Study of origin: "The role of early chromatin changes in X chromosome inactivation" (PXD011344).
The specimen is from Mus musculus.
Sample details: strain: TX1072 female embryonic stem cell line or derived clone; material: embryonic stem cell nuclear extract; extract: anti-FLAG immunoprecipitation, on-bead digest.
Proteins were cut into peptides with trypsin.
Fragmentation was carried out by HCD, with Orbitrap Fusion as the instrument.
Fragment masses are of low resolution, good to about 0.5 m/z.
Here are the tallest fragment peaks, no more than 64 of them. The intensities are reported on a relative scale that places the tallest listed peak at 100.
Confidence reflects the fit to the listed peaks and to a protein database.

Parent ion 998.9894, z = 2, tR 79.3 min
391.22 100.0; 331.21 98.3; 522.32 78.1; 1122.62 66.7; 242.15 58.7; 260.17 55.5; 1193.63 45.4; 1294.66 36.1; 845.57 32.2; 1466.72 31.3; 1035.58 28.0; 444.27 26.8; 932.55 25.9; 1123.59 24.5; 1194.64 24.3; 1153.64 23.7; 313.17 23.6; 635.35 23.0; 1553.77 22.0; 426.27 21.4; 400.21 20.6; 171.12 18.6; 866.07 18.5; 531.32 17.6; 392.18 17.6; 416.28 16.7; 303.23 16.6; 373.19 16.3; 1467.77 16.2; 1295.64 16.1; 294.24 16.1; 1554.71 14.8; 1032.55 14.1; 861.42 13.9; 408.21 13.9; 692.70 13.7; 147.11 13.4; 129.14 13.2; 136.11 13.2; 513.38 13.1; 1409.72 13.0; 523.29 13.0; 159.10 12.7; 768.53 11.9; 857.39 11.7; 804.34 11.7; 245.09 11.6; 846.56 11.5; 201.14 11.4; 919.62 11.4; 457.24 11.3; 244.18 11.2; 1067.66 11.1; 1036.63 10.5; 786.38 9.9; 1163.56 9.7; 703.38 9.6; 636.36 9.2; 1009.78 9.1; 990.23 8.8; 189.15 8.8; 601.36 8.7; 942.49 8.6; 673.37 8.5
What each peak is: y1 147.11, y2 294.24, y3 391.22, y4 522.32, y5 635.35, y7 845.57, y8 932.55, y9 1035.58, y10 1122.62, y11 1193.63, y12 1294.66, y13 1409.72, y14 1466.72, y15 1553.77, b2 189.15, b3 260.17, b4 331.21, b5 444.27, b6 531.32, b8 703.38, b9 804.34, y1-18 129.14, y3-18 373.19, y15-18^2 768.53, b2-18 171.12, b3-18 242.15, b4-18 313.17, b5-18 426.27, b6-18 513.38, b9-18 786.38, b10-18 857.39, a4 303.23, a5 416.28, parent-18^2 990.23, y3 M+1 392.18, y4 M+1 523.29, y5 M+1 636.36, y7 M+1 846.56, y9 M+1 1036.63, y10 M+1 1123.59, y11 M+1 1194.64, y12 M+1 1295.64, y14 M+1 1467.77, y15 M+1 1554.71
Hits:
  STAALSGDTASCSPIIMPFK: 0.99
Monoisotopic mass: 1995.9645 Da
Precursor error: -0.2 ppm
Explained intensity: 82%
Bonds covered: 17 of 19
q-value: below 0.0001
From protein: Ensconsin (Map7, O88735)
Species: Mus musculus
Order not shown by the fragments: S1-T2, P14-I15